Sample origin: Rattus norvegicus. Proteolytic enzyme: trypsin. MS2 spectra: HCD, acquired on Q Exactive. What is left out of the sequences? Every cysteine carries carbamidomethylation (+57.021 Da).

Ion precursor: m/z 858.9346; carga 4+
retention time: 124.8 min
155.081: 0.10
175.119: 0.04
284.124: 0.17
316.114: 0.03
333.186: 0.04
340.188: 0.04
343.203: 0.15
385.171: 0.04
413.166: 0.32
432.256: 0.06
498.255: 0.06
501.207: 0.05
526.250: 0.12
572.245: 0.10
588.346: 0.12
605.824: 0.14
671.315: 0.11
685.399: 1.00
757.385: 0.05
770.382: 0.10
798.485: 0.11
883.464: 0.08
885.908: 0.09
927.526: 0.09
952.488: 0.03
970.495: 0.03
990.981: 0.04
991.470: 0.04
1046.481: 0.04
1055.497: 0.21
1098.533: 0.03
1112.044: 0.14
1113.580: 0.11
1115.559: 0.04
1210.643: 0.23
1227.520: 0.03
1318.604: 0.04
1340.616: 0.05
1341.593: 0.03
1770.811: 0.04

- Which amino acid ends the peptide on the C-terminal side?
  Arginine [R].

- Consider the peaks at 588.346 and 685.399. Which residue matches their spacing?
  The spacing of 97.053 matches proline (P), whose residue mass is 97.053.

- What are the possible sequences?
  EAYHAVVLSYGAEDHQPLEIPGEELPGVVSAR, probability 0.99

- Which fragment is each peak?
  y1 = 175.119; y3 = 333.186; y4 = 432.256; y6 = 588.346; y7 = 685.399; y7++ = 343.203; y8 = 798.485; y9 = 927.526; y11 = 1113.580; y12 = 1210.643; y12++ = 605.824; b4 = 501.207; b5 = 572.245; b6 = 671.315; b7 = 770.382; b8 = 883.464; b9 = 970.495; b16 = 1770.811; b16++ = 885.908; b18++ = 990.981; b19++ = 1055.497; b20++ = 1112.044; b9-H2O = 952.488; b10-H2O = 1115.559; b19-H2O++ = 1046.481; internal PG = 155.081; internal PGE = 284.124; internal AED = 316.114; internal PLE = 340.188; internal PGEE = 413.166; internal PGEEL = 526.250

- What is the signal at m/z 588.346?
  Peak at m/z 588.346, assigned y6: the last 6 residues (GVVSAR), charge 1+.

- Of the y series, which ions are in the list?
  y1, y3, y4, y6, y7, y8, y9, y11 and y12.

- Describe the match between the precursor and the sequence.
  The m/z should be 858.9322 in theory, so the error is +2.8 ppm.

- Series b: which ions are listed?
  b4, b5, b6, b7, b8, b9, b16, b18, b19 and b20.